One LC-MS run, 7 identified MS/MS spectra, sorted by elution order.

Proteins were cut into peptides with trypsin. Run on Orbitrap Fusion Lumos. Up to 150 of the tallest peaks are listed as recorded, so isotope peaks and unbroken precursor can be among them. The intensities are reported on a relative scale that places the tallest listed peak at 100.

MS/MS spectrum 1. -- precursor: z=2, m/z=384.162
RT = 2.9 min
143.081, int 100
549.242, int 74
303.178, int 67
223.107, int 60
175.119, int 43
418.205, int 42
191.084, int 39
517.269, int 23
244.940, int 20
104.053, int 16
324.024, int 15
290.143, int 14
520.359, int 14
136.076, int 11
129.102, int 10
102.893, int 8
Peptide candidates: {"M(+15.99)AMDAGR": "probable, 95%"}
PTMs: oxidation on M1
Annotation: 549.242 y5; 303.178 y3; 175.119 y1; 418.205 y4; 191.084 a2; 104.053 imm(M)

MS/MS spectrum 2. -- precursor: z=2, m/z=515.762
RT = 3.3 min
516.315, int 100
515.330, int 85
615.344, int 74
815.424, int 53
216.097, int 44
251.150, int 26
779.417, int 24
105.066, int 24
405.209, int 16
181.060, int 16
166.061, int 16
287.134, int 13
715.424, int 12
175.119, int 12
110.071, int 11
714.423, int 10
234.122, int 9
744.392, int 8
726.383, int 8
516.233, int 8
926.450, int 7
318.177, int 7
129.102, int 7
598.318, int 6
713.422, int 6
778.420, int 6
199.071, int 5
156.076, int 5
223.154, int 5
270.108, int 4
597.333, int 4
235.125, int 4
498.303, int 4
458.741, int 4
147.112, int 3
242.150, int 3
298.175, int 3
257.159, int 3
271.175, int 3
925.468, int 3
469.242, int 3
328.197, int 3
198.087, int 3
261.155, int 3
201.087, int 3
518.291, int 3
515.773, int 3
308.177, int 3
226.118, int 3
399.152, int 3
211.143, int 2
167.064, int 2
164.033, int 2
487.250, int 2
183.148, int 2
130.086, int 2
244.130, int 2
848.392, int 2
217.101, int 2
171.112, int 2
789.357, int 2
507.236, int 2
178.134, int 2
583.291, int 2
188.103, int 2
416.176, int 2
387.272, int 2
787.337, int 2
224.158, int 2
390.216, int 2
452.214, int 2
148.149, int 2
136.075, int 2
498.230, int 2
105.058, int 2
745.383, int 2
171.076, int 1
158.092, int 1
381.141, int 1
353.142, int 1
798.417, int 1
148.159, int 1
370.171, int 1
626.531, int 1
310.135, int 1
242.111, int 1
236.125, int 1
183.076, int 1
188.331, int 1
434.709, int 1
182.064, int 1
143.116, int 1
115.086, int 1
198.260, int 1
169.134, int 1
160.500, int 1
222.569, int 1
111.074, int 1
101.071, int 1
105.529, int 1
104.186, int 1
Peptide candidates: {"SQAEPLSGNK": "secure, 99%"}
PTMs: none
Annotation: 615.344 y6; 815.424 y8; 216.097 b2; 405.209 y4; 287.134 b3; 744.392 y7; 726.383 y7-H2O; 926.450 y9-NH3; 318.177 y3; 129.102 y1-H2O; 598.318 y6-NH3; 199.071 b2-NH3; 270.108 b3-NH3; 597.333 y6-H2O; 147.112 y1; 298.175 int(PLS); 925.468 y9-H2O; 469.242 int(PLSGN); 198.087 b2-H2O; 261.155 y2; 201.087 int(AE); 518.291 y5; 308.177 y6(2+); 399.152 b4-NH3; 211.143 int(PL); 183.148 int(PL-CO); 130.086 y1-NH3; 244.130 y2-NH3; 217.101 b2 13C; 188.103 a2; 416.176 b4; 183.076 int(AE-H2O); 101.071 imm(Q)

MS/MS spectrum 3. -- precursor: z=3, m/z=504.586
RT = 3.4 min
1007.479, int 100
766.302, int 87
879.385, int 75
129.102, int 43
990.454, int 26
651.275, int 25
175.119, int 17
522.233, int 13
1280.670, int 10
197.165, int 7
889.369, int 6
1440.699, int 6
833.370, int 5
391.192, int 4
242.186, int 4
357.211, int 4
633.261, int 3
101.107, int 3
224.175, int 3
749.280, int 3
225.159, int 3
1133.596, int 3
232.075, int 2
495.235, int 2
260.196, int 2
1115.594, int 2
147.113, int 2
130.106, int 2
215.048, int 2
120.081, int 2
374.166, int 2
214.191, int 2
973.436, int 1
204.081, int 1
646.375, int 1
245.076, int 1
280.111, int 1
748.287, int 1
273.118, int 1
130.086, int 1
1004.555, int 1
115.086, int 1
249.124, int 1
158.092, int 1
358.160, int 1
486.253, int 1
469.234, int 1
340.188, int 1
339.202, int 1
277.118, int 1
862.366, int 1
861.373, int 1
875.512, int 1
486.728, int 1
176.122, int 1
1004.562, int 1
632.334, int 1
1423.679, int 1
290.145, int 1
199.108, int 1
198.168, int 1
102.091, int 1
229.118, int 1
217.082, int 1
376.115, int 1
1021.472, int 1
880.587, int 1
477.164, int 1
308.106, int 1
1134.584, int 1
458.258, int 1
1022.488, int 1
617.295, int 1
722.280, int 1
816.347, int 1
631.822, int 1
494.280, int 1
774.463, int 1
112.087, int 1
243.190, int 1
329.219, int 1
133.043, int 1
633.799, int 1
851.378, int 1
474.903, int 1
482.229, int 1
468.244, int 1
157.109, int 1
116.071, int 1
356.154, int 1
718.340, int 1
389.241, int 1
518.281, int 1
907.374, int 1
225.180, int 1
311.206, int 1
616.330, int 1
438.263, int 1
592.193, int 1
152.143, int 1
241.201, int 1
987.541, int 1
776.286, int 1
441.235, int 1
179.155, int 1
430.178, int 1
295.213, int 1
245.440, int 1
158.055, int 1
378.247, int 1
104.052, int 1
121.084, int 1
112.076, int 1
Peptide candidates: {"AC(+57.02)FEETKKEEIK": "probable, 90%"}
PTMs: carbamidomethylation on C2
Annotation: 129.102 y1-H2O; 1280.670 y10; 1440.699 y11; 101.107 imm(K); 1133.596 y9; 232.075 b2; 260.196 y2; 1115.594 y9-H2O; 147.113 y1; 130.106 y1-H2O 13C; 120.081 imm(F); 204.081 a2; 646.375 y5; 130.086 y1-NH3; 1004.555 y8; 875.512 y7; 632.334 y10-NH3(2+); 1423.679 y11-NH3; 631.822 y10-H2O(2+); 774.463 y6; 133.043 imm(C(cam)); 389.241 y3; 518.281 y4; 438.263 y7(2+); 987.541 y8-NH3; 121.084 imm(F) 13C
Likely co-fragmented peptide: KLDEMTDR, 2+, precursor 504.25. Ions: 175.119 y1; 242.186 b2; 290.145 y2; 357.211 b3; 391.192 y3; 486.253 b4; 522.233 y4; 617.295 b5; 651.275 y5; 718.340 b6; 766.302 y6; 833.370 b7; 879.385 y7

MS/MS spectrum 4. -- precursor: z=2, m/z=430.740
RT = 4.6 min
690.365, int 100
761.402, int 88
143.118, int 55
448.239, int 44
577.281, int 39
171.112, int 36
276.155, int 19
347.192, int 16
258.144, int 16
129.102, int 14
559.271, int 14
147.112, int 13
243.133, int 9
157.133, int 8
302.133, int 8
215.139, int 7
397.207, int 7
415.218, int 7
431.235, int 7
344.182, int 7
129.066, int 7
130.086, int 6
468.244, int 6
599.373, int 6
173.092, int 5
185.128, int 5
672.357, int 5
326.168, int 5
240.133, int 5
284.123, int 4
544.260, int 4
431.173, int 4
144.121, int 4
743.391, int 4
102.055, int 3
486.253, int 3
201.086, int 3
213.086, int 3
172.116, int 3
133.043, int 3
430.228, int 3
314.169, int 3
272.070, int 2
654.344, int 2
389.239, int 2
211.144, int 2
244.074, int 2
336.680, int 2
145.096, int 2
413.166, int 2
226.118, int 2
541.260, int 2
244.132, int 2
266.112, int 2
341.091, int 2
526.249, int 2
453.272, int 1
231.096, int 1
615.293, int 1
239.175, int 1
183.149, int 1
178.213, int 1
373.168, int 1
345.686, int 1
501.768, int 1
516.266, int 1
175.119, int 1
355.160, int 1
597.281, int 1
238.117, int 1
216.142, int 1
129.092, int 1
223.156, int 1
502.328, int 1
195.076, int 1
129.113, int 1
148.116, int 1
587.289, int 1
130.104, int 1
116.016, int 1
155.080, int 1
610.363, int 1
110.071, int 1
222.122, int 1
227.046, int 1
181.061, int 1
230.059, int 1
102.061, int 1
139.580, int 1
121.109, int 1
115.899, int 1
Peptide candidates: {"VALETAEK": "secure, 99%"}
PTMs: none
Annotation: 690.365 y6; 761.402 y7; 143.118 a2; 448.239 y4; 577.281 y5; 171.112 b2; 276.155 y2; 347.192 y3; 258.144 y2-H2O; 129.102 y1-H2O; 559.271 y5-H2O; 147.112 y1; 243.133 int(LE); 157.133 int(AL-CO); 302.133 int(ETA); 215.139 int(LE-CO); 415.218 int(ALET); 344.182 int(LET); 130.086 y1-NH3; 173.092 int(TA); 185.128 int(AL); 672.357 y6-H2O; 326.168 int(LET-H2O); 284.123 int(ETA-H2O); 431.173 int(ETAE); 144.121 a2 13C; 743.391 y7-H2O; 102.055 imm(E); 201.086 int(AE); 213.086 int(ET-H2O); 172.116 b2 13C; 430.228 y4-H2O; 314.169 int(ALE); 336.680 y6-H2O(2+); 145.096 int(TA-CO); 231.096 int(ET); 345.686 y6(2+); 216.142 int(LE-CO) 13C; 148.116 y1 13C; 130.104 y1-H2O 13C; 155.080 int(TA-H2O)

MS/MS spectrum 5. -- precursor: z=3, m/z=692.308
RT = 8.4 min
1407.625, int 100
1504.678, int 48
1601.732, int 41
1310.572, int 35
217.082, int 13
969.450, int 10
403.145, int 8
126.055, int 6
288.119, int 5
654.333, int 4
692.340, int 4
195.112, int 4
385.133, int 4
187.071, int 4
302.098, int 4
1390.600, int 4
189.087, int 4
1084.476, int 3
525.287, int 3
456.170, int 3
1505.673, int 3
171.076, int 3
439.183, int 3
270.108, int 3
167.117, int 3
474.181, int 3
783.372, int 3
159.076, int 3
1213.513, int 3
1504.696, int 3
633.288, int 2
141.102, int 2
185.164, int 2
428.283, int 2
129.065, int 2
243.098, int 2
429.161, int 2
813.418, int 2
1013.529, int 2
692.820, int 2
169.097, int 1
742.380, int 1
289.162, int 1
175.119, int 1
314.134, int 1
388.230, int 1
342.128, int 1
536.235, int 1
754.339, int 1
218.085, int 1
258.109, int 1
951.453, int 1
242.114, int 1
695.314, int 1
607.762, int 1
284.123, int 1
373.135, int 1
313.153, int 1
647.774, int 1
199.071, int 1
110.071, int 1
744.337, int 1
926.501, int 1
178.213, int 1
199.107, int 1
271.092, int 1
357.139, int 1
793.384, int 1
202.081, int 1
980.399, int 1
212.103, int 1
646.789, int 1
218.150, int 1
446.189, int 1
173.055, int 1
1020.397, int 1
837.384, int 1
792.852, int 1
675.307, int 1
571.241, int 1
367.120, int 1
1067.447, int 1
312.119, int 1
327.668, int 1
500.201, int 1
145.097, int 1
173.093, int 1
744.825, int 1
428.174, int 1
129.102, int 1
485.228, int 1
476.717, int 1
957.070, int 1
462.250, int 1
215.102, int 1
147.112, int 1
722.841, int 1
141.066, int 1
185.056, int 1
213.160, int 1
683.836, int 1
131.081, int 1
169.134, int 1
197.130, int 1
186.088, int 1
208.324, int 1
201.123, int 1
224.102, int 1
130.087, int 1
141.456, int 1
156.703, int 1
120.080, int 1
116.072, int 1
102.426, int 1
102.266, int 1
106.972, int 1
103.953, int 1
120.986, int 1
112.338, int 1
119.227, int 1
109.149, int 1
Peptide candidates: {"TDADAPPPPEDWEEHVNR": "secure, 99%"}
PTMs: none
Annotation: 1407.625 y11; 1504.678 y12; 1601.732 y13; 1310.572 y10; 217.082 b2; 969.450 y7; 403.145 b4; 288.119 b3; 654.333 y5; 195.112 int(PP); 385.133 b4-H2O; 187.071 int(DA); 302.098 int(DAD); 1390.600 y11-NH3; 189.087 a2; 1084.476 y8; 525.287 y4; 456.170 b5-H2O; 1505.673 y12 13C; 439.183 int(PPED); 270.108 b3-H2O; 167.117 int(PP-CO); 474.181 b5; 783.372 y6; 159.076 int(DA-CO); 1213.513 y9; 633.288 int(PPPPED); 141.102 int(AP-CO); 169.097 int(AP); 289.162 y2; 175.119 y1; 388.230 y3; 342.128 int(PED); 536.235 int(PPPED); 218.085 b2 13C; 258.109 int(ADA); 695.314 y11-H2O(2+); 284.123 int(DAP); 373.135 int(DADA); 199.071 b2-H2O; 110.071 imm(H); 646.789 y10-H2O(2+); 446.189 a5; 792.852 y13-NH3(2+); 1067.447 y8-NH3; 327.668 y5(2+); 485.228 y7(2+); 476.717 y7-NH3(2+)

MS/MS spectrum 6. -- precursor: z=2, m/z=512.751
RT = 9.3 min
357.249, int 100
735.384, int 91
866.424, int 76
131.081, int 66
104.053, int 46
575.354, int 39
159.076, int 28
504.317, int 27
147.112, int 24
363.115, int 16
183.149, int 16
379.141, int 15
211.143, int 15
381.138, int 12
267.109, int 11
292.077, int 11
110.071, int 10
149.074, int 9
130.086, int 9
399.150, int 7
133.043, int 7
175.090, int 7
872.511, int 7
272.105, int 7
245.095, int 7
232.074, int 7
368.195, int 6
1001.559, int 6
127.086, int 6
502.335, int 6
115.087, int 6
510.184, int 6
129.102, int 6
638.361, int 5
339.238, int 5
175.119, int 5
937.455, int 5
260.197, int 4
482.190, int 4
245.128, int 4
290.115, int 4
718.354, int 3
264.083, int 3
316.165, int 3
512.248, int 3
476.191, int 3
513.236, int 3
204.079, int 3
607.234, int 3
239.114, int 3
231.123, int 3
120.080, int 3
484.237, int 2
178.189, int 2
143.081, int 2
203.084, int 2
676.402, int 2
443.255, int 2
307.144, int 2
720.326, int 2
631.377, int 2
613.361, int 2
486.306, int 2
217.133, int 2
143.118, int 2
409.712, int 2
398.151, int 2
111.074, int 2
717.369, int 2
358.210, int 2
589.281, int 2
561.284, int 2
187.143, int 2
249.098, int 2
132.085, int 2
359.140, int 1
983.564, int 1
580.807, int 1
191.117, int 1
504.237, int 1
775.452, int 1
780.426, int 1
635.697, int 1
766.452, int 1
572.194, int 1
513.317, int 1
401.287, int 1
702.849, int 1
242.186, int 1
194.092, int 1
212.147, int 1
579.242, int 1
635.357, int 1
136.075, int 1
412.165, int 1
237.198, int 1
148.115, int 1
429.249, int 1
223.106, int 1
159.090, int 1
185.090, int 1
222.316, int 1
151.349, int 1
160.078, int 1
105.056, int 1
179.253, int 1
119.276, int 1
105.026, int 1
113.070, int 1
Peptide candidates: {"SAMC(+57.02)AFPIK": "secure, 99%"}
PTMs: carbamidomethylation on C4
Annotation: 357.249 y3; 735.384 y6; 866.424 y7; 131.081 a2; 104.053 imm(M); 575.354 y5; 159.076 b2; 504.317 y4; 147.112 y1; 363.115 int(AMC(+57.02)); 183.149 int(PI-CO); 379.141 int(C(+57.02)AF); 211.143 int(PI); 292.077 int(MC(+57.02)); 130.086 y1-NH3; 133.043 imm(C(cam)); 175.090 int(AM-CO); 272.105 b3-H2O; 232.074 int(C(+57.02)A); 368.195 y6(2+); 510.184 int(MC(+57.02)AF); 129.102 y1-H2O; 339.238 y3-H2O; 937.455 y8; 260.197 y2; 245.128 int(FP); 290.115 b3; 718.354 y6-NH3; 264.083 int(MC(+57.02)-CO); 316.165 int(AFP); 204.079 int(C(+57.02)A-CO); 120.080 imm(F); 203.084 int(AM); 486.306 y4-H2O; 217.133 int(FP-CO); 358.210 int(FPI); 132.085 a2 13C; 504.237 prec-NH3(2+); 242.186 y2-H2O; 212.147 int(PI) 13C; 148.115 y1 13C; 429.249 int(AFPI); 160.078 b2 13C; 105.056 imm(M) 13C

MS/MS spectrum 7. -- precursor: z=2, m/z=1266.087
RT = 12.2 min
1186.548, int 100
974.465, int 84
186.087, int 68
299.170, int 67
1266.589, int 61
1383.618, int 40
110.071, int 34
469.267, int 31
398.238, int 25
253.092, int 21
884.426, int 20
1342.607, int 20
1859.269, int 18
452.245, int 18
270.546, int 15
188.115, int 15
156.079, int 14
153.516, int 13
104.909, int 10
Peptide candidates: {"ANIVAYHDSIM(+15.99)NPDYNVEFFR": "probable, 90%"}
PTMs: oxidation on M11
Annotation: 1186.548 y9; 974.465 y7; 186.087 b2; 299.170 b3; 1383.618 y11-CH4SO; 110.071 imm(H); 398.238 b4; 253.092 int(HD); 884.426 b8; 452.245 b5-NH3